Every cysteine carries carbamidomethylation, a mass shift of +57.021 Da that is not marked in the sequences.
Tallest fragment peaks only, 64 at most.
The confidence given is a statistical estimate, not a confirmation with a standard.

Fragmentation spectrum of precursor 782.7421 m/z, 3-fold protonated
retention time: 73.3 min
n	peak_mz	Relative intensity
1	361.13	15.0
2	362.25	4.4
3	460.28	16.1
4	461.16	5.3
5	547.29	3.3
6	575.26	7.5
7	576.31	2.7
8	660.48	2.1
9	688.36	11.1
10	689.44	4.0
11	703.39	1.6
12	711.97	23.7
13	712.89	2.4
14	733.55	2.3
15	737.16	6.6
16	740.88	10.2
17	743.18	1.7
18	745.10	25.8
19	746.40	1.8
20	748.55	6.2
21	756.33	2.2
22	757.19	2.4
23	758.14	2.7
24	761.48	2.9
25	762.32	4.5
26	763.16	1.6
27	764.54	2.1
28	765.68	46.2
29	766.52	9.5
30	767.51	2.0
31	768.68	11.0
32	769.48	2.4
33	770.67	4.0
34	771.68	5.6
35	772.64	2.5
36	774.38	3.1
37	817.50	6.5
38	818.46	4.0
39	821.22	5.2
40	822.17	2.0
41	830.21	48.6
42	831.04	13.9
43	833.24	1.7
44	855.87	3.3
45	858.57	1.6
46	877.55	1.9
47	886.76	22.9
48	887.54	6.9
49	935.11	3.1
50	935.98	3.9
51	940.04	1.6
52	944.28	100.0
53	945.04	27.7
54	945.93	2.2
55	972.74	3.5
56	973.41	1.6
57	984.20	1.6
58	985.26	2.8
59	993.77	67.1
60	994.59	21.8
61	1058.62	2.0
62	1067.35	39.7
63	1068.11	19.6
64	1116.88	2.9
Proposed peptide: (carb)-AVFVDLEPTVIDEIRNGPYR, probability 40%
Measured neutral mass: 2345.204 Da
Peak assignments:
- b3, 361.13
- b3 M+1, 362.25
- b4, 460.28
- b4 M+1, 461.16
- b5, 575.26
- b5 M+1, 576.31
- b6, 688.36
- b6 M+1, 689.44
- y18³⁺, 711.97
- y19³⁺, 745.10
- y6, 762.32
- y6 M+1, 763.16
- y13²⁺, 765.68
- b7, 817.50
- b7 M+1, 818.46
- y14²⁺, 830.21
- y15²⁺, 886.76
- y16²⁺, 944.28
- y17²⁺, 993.77
- y18²⁺, 1067.35

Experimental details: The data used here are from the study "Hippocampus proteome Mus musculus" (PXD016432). Sample origin: Mus musculus. Proteins were cut into peptides with trypsin. Mass spectrometer: Orbitrap Fusion ETD. Fragmentation method: CID. Fragments were measured at unit resolution, so match them within 0.5 m/z.